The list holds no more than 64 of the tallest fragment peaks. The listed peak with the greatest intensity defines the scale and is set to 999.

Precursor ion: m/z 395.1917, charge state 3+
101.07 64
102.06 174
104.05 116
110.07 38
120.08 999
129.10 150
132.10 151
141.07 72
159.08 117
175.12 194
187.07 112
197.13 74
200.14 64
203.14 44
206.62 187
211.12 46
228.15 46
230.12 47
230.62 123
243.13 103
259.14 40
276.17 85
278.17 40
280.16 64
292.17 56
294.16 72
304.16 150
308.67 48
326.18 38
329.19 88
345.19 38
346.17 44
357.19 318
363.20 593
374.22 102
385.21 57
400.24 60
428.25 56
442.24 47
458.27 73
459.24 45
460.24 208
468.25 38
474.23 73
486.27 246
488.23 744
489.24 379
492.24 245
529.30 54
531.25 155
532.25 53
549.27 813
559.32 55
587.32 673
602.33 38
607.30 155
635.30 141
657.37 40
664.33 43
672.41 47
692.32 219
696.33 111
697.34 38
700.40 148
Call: AREMFGESTR - confident
Modified residues: none
Calculated monoisotopic mass: 1182.5452 Da
Error: +6.8 ppm
Explained intensity: 61%
Neutral mass: 1182.553 Da
Termini: one end was not made by the enzyme
Order not shown by the fragments: A1-R2
Assignments:
101.07 64 none
102.06 174 imm. E
104.05 116 imm. M
110.07 38 none
120.08 999 imm. F
129.10 150 none
132.10 151 none
141.07 72 none
159.08 117 internal GE-CO
175.12 194 y1
187.07 112 internal GE
197.13 74 none
200.14 64 none
203.14 44 none
206.62 187 none
211.12 46 b2-NH3
228.15 46 b2
230.12 47 none
230.62 123 none
243.13 103 none
259.14 40 y2-NH3
276.17 85 y2
278.17 40 none
280.16 64 none
292.17 56 none
294.16 72 none
304.16 150 none
308.67 48 none
326.18 38 none
329.19 88 a3
345.19 38 y3-H2O
346.17 44 y3-NH3
357.19 318 b3
363.20 593 y3
374.22 102 none
385.21 57 none
400.24 60 none
428.25 56 none
442.24 47 none
458.27 73 none
459.24 45 none
460.24 208 a4
468.25 38 none
474.23 73 y4-H2O
486.27 246 none
488.23 744 b4
489.24 379 none
492.24 245 y4
529.30 54 none
531.25 155 y5-H2O
532.25 53 none
549.27 813 y5
559.32 55 none
587.32 673 none
602.33 38 none
607.30 155 a5
635.30 141 b5
657.37 40 none
664.33 43 a6
672.41 47 none
692.32 219 b6
696.33 111 y6
697.34 38 none
700.40 148 none

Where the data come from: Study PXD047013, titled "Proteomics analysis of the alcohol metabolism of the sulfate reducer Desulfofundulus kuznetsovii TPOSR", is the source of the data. The sample under study is from Desulfofundulus sp. TPOSR. Proteolysis: trypsin. Run on Orbitrap Exploris 480, fragmented with HCD.